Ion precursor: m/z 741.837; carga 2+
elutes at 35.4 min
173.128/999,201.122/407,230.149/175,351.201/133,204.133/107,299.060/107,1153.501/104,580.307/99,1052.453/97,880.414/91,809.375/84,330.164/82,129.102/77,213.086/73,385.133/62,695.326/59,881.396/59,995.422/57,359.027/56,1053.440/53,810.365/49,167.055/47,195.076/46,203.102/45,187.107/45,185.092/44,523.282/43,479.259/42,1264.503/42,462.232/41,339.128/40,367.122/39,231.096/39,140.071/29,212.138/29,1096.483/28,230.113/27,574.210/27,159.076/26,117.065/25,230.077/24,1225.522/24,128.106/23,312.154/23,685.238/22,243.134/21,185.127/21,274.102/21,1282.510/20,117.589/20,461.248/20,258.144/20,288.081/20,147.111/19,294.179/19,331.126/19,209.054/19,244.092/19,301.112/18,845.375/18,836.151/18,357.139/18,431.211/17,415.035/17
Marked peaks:
| m/z | ion |
|---|---|
| 204.133 | y1 |
| 351.201 | y2 |
| 479.259 | y3 |
| 580.307 | y4 |
| 695.326 | y5 |
| 809.375 | y6 |
| 880.414 | y7 |
| 1052.453 | y9 |
| 1153.501 | y10 |
| 201.122 | b2 |
| 330.164 | b3 |
| 431.211 | b4 |
| 187.107 | y1-NH3 |
| 461.248 | y3-H2O |
| 462.232 | y3-NH3 |
| 312.154 | b3-H2O |
| 173.128 | a2 |
| 159.076 | int. TG |
| 203.102 | int. ET-CO |
| 213.086 | int. ET-H2O |
| 230.077 | int. ND |
| 230.113 | int. TQ |
| 231.096 | int. ET |
| 243.134 | int. LE |
| 244.092 | int. GDA |
| 274.102 | int. TGD |
| 301.112 | int. DAN |
| 331.126 | int. NDT |
ID: SLETGDANDTQFK[Carbamidomethyl] [likely]
Neutral mass: 1481.659 Da

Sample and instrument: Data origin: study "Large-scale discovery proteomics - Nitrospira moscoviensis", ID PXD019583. Sampled organism(s): Nitrospira moscoviensis. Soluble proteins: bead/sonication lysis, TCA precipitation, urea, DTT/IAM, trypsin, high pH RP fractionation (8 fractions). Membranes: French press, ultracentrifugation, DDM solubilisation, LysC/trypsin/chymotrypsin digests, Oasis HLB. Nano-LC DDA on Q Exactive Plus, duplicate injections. Conditions of this sample: run type: fraction series; strain: M-1; genome: NZ_CP011801.1; material: cells; medium: NOB mineral salts medium with nitrite; setting: membrane bioreactor, steady state; extract: soluble protein fraction, high pH reversed-phase fractionated; fraction: high pH fraction 1. The proteins underwent trypsin digestion.